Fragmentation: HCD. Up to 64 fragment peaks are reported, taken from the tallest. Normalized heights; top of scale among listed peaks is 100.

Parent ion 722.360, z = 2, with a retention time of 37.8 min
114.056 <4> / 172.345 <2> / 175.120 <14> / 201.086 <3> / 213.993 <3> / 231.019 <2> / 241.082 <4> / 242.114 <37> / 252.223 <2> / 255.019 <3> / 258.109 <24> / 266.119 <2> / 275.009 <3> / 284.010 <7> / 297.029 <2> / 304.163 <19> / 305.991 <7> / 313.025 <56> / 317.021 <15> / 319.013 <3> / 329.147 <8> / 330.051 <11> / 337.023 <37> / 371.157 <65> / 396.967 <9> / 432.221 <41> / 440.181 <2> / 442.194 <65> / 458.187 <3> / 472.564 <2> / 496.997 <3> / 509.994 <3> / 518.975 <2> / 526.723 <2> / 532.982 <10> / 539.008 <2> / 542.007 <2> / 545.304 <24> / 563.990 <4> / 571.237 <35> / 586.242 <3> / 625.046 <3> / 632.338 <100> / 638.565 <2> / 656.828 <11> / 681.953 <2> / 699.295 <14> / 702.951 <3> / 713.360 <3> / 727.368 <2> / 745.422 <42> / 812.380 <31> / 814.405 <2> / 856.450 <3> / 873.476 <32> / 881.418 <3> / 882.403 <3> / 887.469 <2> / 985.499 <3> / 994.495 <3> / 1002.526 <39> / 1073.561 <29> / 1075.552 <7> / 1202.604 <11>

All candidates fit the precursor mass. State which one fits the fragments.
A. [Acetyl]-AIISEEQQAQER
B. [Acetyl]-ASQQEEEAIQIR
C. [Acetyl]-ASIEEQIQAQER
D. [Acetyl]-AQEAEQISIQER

D: [Acetyl]-AQEAEQISIQER.

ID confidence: 99%
What each peak is:
* 175.12 = y1
* 304.16 = y2
* 432.22 = y3
* 545.30 = y4
* 632.34 = y5
* 745.42 = y6
* 873.48 = y7
* 1002.53 = y8
* 1073.56 = y9
* 1202.60 = y10
* 114.06 = b1
* 242.11 = b2
* 371.16 = b3
* 442.19 = b4
* 571.24 = b5
* 699.30 = b6
* 812.38 = b7
* 856.45 = y7-NH3
* 985.50 = y8-NH3
* 656.83 = y11-H2O^2
* 994.50 = b9-H2O
* 713.36 = parent-H2O^2
* 201.09 = int EA
* 258.11 = int QE
* 329.15 = int QEA
* 458.19 = int QEAE